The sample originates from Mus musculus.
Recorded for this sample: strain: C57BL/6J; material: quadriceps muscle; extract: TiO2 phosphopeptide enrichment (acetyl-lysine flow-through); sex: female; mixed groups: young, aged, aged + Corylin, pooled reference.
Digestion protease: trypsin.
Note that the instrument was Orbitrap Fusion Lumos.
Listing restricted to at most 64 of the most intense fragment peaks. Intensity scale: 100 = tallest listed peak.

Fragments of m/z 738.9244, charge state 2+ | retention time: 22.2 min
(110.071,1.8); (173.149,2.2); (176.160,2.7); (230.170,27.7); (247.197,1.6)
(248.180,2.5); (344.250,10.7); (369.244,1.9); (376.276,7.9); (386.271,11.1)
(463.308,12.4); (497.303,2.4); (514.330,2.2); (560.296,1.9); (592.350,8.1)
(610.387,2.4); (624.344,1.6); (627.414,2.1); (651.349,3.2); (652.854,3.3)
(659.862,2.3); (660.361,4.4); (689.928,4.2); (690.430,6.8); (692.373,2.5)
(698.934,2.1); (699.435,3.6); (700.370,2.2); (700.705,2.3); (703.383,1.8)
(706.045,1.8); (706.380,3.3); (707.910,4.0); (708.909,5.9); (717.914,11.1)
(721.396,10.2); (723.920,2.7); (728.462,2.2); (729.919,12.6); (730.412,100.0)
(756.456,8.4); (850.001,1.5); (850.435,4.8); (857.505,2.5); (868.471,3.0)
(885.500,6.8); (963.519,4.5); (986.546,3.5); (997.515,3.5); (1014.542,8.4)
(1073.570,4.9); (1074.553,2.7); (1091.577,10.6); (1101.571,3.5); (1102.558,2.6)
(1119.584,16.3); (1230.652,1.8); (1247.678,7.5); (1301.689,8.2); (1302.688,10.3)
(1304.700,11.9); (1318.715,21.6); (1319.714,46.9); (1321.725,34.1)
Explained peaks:
376.276	y1
463.308	y2
592.350	y3
721.396	y4
850.435	y5
963.519	y6
1091.577	y7
386.271	b1
514.330	b2
627.414	b3
756.456	b4
885.500	b5
1014.542	b6
1101.571	b7
703.383	y4-H2O
1073.570	y7-H2O
1074.553	y7-NH3
497.303	b2-NH3
610.387	b3-NH3
868.471	b5-NH3
997.515	b6-NH3
728.462	a4
857.505	a5
986.546	a6
729.919	precursor-H2O++
730.412	precursor-NH3++
230.170	cleaved tag
Peptide call: (tmt)-RQLEEESK(tmt)
Confidence in the match: 99%
Other possibilities: -
PTMs: a TMT 6/10/11-plex tag on the N-terminus and a TMT 6/10/11-plex tag on K8
Monoisotopic mass: 1475.8350 Da
Precursor mass error: -0.5 ppm
Share of listed intensity explained: 51%
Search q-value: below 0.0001
Stretches of unproven order: none